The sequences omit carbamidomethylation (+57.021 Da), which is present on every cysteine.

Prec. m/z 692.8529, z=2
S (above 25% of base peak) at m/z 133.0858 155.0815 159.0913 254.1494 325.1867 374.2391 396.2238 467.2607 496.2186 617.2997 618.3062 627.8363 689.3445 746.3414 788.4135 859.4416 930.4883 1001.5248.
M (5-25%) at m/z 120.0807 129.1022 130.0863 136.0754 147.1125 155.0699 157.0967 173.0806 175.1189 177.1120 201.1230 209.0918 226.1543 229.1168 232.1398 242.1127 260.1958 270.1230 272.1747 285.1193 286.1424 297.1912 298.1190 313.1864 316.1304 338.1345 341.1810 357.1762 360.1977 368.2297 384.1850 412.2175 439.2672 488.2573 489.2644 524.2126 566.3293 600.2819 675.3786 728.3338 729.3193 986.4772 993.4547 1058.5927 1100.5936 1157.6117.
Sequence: [Carbamyl]-SPGVAAAVAEDGGLK
Chance of being right: 0.99
PTMs: carbamylation on the N-terminus; Molecular formula: C58H97N17O22; Precursor mass error: -5.9 ppm; Explained intensity: 60%; Bonds covered: 13 of 14; From protein: DCN1-like protein 5 (DCUN1D5, Q9BTE7); Residues: 9-23; Organism: Homo sapiens; Precursor neutral mass: 1383.691 Da
Fragment matches: 859.4416 is y9, 1001.5248 is y11, 930.4883 is y10, 689.3445 is y7, 788.4135 is y8, 254.1494 is internal-PGV, 325.1867 is internal-PGVA, 627.8363 is y14++, 155.0815 is internal-PG, 374.2391 is y4, 618.3062 is y6, 396.2238 is internal-PGVAA, 467.2607 is internal-PGVAAA, 285.1193 is b3, 489.2644 is y5, 1157.6117 is y13, 313.1864 is internal-VAAA, 1100.5936 is y12, 129.1022 is y1-H2O, 147.1125 is y1, 384.1850 is b4, 157.0967 is internal-GV, 260.1958 is y2, 130.0863 is y1-NH3, 993.4547 is b11-H2O

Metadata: Derived from Homo sapiens. Recorded for this sample: run type: fraction series; strain: HEK293; material: cells; dose: 250 µg peptide; fraction: 01. The proteins underwent trypsin digestion. Fragmentation by HCD.